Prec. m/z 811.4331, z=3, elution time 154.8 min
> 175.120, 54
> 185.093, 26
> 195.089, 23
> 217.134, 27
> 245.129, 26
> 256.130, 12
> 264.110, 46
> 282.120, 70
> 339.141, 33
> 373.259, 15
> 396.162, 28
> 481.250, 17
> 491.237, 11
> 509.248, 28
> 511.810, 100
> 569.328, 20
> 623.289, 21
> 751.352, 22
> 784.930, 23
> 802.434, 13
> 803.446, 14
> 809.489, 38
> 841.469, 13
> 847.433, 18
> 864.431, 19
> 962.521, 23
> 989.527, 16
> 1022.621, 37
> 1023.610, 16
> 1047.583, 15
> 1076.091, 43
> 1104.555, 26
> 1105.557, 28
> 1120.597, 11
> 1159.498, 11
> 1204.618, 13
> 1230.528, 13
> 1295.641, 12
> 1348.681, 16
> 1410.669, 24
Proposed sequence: SGHGGLNQLGGAFVN(+0.98)GRPLPEVVR
Estimated probability: 99%
Theoretical neutral mass: 2431.2720 Da | Precursor mass error: +2.2 ppm | Share of listed intensity explained: 73% | Bond coverage: 12 of 23 | Source protein: Paired box protein Pax-8 (PAX8, Q06710) | Species: Homo sapiens | Order not shown by the fragments: S1-H3, G10-V14, G16-R17, P18-E21
Annotation:
y1	175.120
internal GH	195.089
b3-H2O	264.110
b3	282.120
b4	339.141
y3	373.259
b5	396.162
a6	481.250
b6-H2O	491.237
b6	509.248
y9++	511.810
y10++	569.328
b7	623.289
b8	751.352
y15++	784.930
y7	809.489
y16++	841.469
b9	864.431
y18++	962.521
y9	1022.621
y20++	1047.583
y21++	1076.091
y10-NH3	1120.597
b14	1295.641
b15	1410.669

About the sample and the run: The sample under study is from Homo sapiens. Recorded for this sample: material: cell line; strain: OVCAR3. The sample was digested using trypsin. Dissociation method: HCD.